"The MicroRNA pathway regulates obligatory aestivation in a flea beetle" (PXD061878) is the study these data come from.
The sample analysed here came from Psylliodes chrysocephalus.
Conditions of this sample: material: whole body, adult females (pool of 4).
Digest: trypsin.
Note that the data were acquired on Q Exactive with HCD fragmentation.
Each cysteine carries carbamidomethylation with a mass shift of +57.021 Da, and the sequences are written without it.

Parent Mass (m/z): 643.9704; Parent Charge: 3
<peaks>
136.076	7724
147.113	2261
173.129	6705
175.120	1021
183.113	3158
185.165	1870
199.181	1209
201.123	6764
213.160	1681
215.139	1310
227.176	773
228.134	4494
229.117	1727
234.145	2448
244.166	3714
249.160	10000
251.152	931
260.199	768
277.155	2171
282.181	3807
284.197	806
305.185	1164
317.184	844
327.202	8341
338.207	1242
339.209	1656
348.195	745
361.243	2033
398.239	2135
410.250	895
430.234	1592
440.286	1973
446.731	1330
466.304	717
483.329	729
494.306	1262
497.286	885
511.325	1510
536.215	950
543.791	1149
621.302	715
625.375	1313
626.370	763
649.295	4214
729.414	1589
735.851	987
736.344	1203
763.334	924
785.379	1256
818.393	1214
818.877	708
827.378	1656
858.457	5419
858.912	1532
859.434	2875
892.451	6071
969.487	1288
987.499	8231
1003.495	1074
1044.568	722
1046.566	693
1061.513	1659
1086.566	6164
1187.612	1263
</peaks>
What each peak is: 147.113 = y1 +K | 244.166 = y2 +P | 494.306 = y4 +HI | 892.451 = y8 | 446.731 = y8^2+ | 827.378 = y15^2+ | 277.155 = b2 +YI | 348.195 = b3 +A | 249.160 = a2 | 649.295 = int. PEGDHI | 136.076 = immonium Y
Ranking:
1) YIADENGFQPEGDHIPK	90%
Modified residues: none; Theoretical neutral mass: 1928.8905 Da; Error: -0.6 ppm; Explained intensity: 27%; Protein match: Uncharacterized protein (PSYICH_LOCUS5795, A0A9P0GCT4); Stretches of unproven order: Y1-I2, D4-Q9, P10-D13, H14-I15